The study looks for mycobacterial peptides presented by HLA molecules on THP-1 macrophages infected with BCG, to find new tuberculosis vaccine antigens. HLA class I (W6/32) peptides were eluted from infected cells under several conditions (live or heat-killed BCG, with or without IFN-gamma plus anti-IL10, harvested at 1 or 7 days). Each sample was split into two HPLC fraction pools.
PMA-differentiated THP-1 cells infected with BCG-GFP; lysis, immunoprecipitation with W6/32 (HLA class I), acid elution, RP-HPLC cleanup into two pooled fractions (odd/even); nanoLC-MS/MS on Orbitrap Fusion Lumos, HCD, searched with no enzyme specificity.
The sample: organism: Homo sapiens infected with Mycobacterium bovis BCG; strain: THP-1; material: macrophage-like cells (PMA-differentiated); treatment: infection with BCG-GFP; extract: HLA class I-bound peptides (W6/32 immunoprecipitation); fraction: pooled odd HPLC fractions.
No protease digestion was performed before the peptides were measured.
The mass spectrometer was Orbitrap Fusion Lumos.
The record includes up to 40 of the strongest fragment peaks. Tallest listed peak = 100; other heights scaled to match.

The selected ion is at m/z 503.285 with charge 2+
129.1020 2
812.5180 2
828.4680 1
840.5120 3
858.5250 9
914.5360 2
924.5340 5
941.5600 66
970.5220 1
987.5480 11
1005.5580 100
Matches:
* KAARSGLRM[Oxidation] (confidence 0.60)
Annotation: a8 812.52, b8 840.51, parent 1005.56